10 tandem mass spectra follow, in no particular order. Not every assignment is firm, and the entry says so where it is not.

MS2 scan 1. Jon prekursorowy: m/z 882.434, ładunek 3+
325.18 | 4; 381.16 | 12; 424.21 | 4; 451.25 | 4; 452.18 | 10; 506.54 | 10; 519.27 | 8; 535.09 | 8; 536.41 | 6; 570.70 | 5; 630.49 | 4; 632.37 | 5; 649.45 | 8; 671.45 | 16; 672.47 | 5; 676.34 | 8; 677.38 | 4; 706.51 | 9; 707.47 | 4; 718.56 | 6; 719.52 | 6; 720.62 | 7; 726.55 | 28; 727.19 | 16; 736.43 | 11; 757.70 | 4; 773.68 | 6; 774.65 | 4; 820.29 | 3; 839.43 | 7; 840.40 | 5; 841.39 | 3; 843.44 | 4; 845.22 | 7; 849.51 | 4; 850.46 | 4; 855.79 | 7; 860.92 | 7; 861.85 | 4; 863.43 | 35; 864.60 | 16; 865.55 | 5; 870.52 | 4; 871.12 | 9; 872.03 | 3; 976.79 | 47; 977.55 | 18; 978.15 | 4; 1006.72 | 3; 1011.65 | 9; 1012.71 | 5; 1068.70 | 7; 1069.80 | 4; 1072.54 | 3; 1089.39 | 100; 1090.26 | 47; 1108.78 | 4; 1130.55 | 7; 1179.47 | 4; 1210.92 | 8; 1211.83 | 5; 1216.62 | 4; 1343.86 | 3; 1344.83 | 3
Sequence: QPDGAPQPQEADGGSAAGPPVAKPAGFK, probability 0.90
Modifications: none
Elemental formula: C115H177N33O39
From protein: ZN622/Rei1/Reh1 zinc finger C2H2-type domain-containing protein (CHLRE_17g716400v5, A0A2K3CPY6)
Ions assigned:
m/z 381.16: b4-NH3
m/z 451.25: b5-H2O
m/z 452.18: b5-NH3
m/z 506.54: y10++
m/z 519.27: y5
m/z 535.09: y11++
m/z 649.45: y14++
m/z 676.34: b7-H2O
m/z 706.51: y16++
m/z 726.55: y23+++
m/z 976.79: y21++
m/z 1011.65: y10
m/z 1012.71: y10 iso1
m/z 1068.70: y11
m/z 1069.80: y11 iso1
m/z 1089.39: y23++
m/z 1216.62: b12-H2O

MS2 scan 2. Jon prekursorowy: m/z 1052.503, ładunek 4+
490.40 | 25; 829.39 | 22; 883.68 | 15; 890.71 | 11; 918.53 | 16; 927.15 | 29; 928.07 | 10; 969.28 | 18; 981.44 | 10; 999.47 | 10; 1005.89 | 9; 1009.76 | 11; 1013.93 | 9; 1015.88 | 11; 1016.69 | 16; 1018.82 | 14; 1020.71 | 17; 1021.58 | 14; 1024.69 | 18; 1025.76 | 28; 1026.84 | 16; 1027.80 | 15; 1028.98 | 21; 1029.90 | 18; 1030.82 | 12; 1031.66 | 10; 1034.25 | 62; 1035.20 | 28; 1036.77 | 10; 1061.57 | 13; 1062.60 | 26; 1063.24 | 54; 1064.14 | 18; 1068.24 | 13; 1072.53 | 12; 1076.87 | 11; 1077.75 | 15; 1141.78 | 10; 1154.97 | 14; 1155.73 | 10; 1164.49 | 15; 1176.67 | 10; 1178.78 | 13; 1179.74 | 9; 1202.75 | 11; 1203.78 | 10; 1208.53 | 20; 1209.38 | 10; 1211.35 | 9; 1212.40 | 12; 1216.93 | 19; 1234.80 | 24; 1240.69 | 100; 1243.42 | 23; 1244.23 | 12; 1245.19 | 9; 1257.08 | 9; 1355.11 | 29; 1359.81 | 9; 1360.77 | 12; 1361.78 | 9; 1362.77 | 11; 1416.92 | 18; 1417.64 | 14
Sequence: unknown

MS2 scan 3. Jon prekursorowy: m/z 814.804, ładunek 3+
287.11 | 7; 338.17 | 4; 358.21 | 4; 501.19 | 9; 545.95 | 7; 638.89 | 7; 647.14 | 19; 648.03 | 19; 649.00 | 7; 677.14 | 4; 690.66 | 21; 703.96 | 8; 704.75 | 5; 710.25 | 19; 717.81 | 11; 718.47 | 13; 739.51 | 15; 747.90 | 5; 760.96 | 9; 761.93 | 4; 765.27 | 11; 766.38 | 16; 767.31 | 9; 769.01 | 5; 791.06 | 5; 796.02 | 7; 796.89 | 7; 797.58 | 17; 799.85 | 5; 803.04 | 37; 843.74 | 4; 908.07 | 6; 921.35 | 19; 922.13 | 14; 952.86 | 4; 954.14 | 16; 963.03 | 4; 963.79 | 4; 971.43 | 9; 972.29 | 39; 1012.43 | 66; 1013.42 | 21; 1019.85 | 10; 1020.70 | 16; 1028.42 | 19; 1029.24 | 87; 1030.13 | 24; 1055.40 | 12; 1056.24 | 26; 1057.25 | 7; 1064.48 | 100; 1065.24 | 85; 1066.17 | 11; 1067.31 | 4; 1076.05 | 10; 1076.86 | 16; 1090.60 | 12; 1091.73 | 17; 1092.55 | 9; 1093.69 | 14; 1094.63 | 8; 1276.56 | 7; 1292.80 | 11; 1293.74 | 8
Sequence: YKKPAQLVLVVLPVKPSDEYR, probability 0.50
Ions assigned:
m/z 338.17: y2
m/z 545.95: y9++
m/z 677.14: b12++
m/z 717.81: y19+++
m/z 766.38: y6
m/z 767.31: y6 iso1
m/z 963.79: y17++
m/z 1012.43: y18++
m/z 1076.05: y19++
m/z 1090.60: y9

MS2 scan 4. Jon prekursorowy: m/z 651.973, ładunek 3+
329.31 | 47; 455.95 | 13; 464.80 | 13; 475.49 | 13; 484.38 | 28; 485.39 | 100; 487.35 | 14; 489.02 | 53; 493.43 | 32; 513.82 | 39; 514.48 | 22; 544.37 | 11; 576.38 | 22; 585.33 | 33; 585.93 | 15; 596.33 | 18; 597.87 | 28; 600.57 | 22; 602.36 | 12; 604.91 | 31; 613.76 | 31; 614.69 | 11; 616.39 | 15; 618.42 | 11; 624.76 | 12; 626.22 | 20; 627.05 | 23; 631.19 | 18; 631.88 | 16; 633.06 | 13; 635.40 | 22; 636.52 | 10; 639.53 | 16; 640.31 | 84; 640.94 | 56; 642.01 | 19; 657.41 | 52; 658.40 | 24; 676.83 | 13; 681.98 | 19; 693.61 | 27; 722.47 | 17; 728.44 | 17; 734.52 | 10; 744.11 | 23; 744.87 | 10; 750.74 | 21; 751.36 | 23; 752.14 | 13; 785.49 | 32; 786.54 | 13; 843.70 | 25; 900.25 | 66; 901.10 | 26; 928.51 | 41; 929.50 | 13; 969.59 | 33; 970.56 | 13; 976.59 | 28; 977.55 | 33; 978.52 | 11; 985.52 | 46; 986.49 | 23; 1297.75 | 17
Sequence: unidentified

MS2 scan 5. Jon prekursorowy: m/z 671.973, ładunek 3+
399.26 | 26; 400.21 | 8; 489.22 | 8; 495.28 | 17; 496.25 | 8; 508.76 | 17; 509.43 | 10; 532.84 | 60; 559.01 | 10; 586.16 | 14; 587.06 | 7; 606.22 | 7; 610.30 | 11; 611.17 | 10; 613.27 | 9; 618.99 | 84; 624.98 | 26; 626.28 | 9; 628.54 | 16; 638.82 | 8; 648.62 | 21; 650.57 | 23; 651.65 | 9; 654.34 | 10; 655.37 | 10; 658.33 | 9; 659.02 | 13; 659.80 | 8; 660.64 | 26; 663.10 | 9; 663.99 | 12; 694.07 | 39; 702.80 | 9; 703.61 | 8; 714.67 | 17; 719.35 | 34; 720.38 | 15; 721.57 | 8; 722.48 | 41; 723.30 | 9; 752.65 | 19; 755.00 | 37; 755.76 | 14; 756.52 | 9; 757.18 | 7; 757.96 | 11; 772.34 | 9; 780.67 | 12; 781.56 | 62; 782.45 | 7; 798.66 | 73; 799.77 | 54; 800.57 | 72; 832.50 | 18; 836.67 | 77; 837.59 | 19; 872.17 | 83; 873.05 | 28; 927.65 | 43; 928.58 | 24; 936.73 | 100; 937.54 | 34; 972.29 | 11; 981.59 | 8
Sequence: no peptide assigned

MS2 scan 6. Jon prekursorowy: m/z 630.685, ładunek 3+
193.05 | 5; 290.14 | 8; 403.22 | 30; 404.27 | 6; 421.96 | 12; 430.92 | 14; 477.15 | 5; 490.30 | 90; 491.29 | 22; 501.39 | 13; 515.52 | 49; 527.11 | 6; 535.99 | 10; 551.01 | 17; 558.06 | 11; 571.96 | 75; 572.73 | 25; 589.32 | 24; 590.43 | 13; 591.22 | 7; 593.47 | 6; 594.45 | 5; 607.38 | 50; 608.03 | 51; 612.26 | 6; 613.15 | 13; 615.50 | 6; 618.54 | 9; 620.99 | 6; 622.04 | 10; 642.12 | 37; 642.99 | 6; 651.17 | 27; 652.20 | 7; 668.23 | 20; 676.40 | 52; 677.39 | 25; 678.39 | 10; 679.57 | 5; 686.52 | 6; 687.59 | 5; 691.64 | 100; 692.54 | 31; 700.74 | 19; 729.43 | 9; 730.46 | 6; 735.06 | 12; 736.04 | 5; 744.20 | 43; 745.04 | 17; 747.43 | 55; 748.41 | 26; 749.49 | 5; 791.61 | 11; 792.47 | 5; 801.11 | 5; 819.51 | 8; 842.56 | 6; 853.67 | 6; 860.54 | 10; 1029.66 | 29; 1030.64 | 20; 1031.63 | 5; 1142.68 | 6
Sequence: ALALHPSEPLIASVSLDR selected as M+1, probability 0.90
Modifications: none
Elemental formula: C84H141N23O26
Ions assigned:
m/z 290.14: y2
m/z 403.22: y3
m/z 404.27: y3 iso1
m/z 430.92: y8++
m/z 490.30: y4
m/z 491.29: y4 iso1
m/z 515.52: b10++
m/z 535.99: y10++
m/z 571.96: b11++
m/z 589.32: y5
m/z 607.38: b12++
m/z 642.12: b13-H2O++
m/z 651.17: b13++
m/z 676.40: y6
m/z 677.39: y6 iso1
m/z 700.74: b14++
m/z 729.43: y7-H2O
m/z 735.06: b15-H2O++
m/z 744.20: b15++
m/z 747.43: y7
m/z 748.41: y7 iso1
m/z 791.61: b16-H2O++
m/z 819.51: b8
m/z 842.56: y8-H2O
m/z 860.54: y8
m/z 1029.66: b10
m/z 1030.64: b10 iso1
m/z 1142.68: b11

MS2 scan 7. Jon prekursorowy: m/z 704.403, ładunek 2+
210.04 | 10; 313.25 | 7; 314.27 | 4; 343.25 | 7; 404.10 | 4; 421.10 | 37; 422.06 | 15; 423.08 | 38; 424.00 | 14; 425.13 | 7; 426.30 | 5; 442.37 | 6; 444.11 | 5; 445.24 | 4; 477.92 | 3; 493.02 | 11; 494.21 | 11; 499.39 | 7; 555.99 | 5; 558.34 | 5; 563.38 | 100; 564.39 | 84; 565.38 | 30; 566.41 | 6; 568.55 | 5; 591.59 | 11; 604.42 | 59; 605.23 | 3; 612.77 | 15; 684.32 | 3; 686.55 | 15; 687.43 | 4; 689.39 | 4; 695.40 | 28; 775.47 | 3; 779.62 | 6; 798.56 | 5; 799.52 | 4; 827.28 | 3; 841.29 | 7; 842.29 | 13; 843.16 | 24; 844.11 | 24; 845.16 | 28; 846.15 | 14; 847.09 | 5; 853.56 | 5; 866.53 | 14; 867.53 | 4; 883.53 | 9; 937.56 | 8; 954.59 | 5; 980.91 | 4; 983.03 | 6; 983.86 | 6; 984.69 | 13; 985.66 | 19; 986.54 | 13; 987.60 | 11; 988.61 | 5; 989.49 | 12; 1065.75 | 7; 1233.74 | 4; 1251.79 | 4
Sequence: LLAGVAPSAERPAR, probability 0.85
Modifications: none
Elemental formula: C61H106N20O18
From protein: S-adenosylmethionine-dependent methyltransferase domain-containing protein (CHLRE_09g407900v5, A0A2K3DFD6)
Ions assigned:
m/z 343.25: y3
m/z 442.37: y8++
m/z 477.92: y9++
m/z 499.39: y4
m/z 555.99: y11++
m/z 591.59: y12++
m/z 604.42: b7-H2O
m/z 605.23: b7-H2O iso1
m/z 695.40: precursor-H2O++
m/z 866.53: y8-NH3
m/z 867.53: y8-NH3 iso1
m/z 883.53: y8
m/z 937.56: y9-NH3
m/z 954.59: y9
m/z 1065.75: b11
m/z 1233.74: b13

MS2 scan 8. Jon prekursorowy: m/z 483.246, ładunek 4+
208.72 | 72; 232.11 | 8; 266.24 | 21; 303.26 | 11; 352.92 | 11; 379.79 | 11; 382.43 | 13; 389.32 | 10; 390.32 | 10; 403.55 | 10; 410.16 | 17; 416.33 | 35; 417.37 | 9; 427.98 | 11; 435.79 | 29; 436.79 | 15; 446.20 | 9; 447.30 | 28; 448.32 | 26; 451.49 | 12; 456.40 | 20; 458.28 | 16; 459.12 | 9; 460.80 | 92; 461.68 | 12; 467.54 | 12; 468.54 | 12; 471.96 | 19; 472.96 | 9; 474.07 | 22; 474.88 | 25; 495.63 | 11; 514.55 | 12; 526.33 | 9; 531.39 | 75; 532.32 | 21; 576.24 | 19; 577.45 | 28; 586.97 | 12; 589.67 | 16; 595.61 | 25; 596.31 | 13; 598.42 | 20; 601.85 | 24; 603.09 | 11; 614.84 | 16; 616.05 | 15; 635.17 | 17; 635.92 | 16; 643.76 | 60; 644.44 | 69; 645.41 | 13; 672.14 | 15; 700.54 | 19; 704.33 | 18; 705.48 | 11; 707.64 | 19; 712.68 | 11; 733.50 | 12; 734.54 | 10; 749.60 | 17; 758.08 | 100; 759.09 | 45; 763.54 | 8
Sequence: unknown

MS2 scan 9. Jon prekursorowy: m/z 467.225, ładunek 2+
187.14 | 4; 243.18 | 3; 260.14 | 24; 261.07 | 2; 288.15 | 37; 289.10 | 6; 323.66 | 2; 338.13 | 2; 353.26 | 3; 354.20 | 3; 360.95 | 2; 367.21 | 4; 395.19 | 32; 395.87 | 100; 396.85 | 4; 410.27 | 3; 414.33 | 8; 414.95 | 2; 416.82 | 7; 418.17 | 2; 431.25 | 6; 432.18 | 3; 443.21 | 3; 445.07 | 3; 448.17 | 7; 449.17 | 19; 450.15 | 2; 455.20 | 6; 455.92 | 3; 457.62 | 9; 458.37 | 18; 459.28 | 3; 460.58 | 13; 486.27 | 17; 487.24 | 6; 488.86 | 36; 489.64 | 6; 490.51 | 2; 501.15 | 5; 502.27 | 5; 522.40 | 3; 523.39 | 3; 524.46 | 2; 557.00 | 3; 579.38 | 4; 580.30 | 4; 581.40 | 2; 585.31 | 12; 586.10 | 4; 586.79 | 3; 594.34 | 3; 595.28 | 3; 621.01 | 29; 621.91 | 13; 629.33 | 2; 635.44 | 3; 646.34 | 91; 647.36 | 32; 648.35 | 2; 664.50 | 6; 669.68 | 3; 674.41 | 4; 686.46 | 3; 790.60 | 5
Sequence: TWC(cam)PELK, probability 0.45
Ions assigned:
m/z 243.18: y2-NH3
m/z 260.14: a2 or y2
m/z 288.15: b2
m/z 448.17: b3
m/z 458.37: precursor-H2O++
m/z 486.27: y4
m/z 487.24: y4 iso1
m/z 629.33: y5-NH3
m/z 646.34: y5
m/z 647.36: y5 iso1
m/z 674.41: b5

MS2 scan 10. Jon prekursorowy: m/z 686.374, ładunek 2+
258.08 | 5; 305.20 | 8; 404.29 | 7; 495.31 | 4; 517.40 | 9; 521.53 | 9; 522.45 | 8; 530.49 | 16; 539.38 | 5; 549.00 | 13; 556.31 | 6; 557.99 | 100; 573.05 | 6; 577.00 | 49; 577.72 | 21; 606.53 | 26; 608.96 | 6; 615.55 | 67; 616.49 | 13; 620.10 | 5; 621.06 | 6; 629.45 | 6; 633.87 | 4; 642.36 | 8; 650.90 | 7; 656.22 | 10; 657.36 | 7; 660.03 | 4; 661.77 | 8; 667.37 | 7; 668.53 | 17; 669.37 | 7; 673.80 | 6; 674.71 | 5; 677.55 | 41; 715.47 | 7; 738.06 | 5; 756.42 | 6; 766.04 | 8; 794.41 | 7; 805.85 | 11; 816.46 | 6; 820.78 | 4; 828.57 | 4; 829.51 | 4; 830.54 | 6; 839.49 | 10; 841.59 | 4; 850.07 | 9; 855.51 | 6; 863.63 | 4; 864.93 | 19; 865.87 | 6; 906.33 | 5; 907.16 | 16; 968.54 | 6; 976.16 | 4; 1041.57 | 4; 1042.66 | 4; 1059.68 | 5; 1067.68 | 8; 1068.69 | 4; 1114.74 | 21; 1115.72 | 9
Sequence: no peptide assigned

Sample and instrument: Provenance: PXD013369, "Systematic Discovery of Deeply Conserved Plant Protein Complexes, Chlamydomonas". The sample originates from Chlamydomonas reinhardtii. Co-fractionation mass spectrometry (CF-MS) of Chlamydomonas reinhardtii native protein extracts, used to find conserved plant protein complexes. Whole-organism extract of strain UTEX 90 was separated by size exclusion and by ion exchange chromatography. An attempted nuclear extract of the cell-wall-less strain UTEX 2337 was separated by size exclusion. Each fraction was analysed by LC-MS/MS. Recorded for this sample: run type: fraction series; strain: UTEX 2337 (cell wall-less); material: whole cells; extract: nuclear extract (CelLytic PN kit); method: size exclusion fractionation (BioSep-SEC-s4000), Orbitrap Fusion; fraction: 34. Peptides were produced with trypsin as the protease. MS2 resolution: low (0.5 m/z tolerance).